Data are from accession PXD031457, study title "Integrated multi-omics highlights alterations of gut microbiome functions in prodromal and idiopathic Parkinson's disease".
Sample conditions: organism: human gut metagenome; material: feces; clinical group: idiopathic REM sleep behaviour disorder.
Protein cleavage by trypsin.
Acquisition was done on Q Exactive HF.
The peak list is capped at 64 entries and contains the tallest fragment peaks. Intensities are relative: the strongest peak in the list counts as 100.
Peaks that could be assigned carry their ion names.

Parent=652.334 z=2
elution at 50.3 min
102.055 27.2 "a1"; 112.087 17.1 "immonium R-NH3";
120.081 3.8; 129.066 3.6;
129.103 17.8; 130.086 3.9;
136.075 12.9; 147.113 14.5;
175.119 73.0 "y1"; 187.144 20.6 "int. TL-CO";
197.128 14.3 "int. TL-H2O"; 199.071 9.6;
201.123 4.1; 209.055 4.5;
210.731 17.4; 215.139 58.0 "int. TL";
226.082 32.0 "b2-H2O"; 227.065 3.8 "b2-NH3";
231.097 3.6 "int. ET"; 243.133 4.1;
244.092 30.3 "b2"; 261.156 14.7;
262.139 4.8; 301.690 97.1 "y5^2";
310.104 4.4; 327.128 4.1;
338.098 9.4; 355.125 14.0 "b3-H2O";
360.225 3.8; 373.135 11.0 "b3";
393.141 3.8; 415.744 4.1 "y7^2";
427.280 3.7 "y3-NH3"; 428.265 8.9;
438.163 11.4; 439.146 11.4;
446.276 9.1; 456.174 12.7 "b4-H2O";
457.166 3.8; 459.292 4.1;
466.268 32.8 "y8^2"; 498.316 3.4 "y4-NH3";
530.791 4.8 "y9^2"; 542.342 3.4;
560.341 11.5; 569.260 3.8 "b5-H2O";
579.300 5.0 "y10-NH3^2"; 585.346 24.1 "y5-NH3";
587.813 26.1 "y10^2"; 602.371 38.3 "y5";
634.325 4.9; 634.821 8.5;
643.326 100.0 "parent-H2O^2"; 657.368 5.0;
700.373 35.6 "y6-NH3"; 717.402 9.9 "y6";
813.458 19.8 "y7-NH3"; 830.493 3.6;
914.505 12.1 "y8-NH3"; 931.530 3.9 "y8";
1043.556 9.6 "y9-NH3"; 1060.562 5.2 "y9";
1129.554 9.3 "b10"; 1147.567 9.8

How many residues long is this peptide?
Its length is 11 residues.

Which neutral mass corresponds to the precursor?
It is 1302.653 Da, since (m/z − 1.00728) × 2 gives that value.

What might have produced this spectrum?
#1 ENETLDSALRR | very high, 99%

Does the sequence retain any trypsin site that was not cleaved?
1, namely after R10.

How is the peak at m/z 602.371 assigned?
The peak at m/z 602.371 comes from y5, that is, the last 5 residues (SALRR), charge 1+.

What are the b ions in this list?
b2, b3 and b10.